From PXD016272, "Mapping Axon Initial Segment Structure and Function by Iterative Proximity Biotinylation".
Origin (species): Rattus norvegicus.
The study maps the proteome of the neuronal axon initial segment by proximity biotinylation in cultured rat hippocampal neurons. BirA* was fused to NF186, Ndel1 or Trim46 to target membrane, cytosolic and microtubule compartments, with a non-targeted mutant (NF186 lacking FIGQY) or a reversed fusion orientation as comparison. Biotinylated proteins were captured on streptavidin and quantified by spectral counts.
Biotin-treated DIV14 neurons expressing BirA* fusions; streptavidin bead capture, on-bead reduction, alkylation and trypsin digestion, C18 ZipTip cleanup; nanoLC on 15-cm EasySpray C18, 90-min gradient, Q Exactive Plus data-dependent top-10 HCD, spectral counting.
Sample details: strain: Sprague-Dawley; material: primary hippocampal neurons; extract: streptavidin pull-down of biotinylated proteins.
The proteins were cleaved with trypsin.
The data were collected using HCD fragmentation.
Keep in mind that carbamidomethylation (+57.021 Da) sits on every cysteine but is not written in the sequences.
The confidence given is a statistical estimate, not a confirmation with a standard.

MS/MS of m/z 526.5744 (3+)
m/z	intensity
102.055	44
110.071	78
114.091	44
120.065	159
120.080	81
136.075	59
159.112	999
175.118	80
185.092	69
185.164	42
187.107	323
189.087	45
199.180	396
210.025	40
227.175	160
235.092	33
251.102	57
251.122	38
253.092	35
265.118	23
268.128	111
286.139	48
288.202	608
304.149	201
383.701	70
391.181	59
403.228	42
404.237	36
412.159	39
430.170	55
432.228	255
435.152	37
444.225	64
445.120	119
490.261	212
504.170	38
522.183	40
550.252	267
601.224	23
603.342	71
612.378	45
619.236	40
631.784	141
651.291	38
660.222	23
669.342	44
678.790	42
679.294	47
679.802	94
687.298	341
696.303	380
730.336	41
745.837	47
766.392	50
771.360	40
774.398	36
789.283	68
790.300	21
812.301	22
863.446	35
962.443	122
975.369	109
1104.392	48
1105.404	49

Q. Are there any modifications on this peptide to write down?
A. No, none.

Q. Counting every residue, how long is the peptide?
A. 13 residues.

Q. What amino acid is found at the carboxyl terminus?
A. The residue is arginine (R).

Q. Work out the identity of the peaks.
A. {"175.118": "y(1)+ +R", "288.202": "y(2)+ +L", "403.228": "y(3)+ +D", "490.261": "y(4)+ +S", "603.342": "y(5)+ +L", "962.443": "y(8)+ +DDE", "550.252": "y(9)++ +H", "631.784": "y(10)++ +Y", "696.303": "y(11)++ +E", "745.837": "y(12)++ +V", "187.107": "b(2)+ +SV", "975.369": "b(8)+", "687.298": "y(11)-H2O++", "159.112": "a(2)+", "253.092": "int(HD)", "412.159": "int(EYH-H2O)", "430.170": "int(EYH)", "102.055": "imm. E", "110.071": "imm. H", "136.075": "imm. Y"}

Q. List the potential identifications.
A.
1) SVEYHDDELSDLR (prob. 99%)

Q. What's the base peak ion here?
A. The peak at m/z 159.112 is a(2)+: the first 2 residues (SV), charge 1+, minus CO.

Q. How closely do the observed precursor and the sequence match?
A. The calculated value is m/z 526.5741, and the resulting error is +0.5 ppm.

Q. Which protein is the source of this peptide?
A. Ankyrin 3 (Ank3, A0ABK0M8U1), residues 2399 to 2411.